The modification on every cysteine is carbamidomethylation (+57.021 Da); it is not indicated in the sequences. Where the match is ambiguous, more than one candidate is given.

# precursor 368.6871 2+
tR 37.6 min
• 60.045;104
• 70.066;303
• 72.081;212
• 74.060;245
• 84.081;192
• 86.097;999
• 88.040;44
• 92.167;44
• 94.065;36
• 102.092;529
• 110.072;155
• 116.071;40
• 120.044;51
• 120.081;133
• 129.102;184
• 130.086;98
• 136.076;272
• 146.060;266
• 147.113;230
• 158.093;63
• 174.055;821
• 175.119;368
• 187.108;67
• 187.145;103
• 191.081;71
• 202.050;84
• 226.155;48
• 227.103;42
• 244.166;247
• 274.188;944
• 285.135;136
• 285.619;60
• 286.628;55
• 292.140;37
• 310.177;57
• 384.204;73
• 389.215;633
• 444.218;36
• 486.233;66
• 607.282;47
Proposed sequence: LM(+15.99)SGANK (prob. 60%); alternatively SPYSGPK selected as M+1 (prob. 5%)
More than one peptide fits the precursor and some of the fragments.
Precursor neutral mass: 735.360 Da
Fragment assignments (best match): 147.11 -> y1+ | 389.22 -> y4+ | 129.10 -> y1-H2O+ | 130.09 -> y1-NH3+ | 60.05 -> immonium S | 84.08 -> immonium K-NH3 | 86.10 -> immonium L/I

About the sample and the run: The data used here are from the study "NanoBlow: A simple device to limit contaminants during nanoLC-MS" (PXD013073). Taxonomy: Mus musculus. Recorded for this sample: material: brain tryptic digest; dose: 100 ng peptide injected. Protease used: trypsin. MS2 spectra: HCD, acquired on Q Exactive.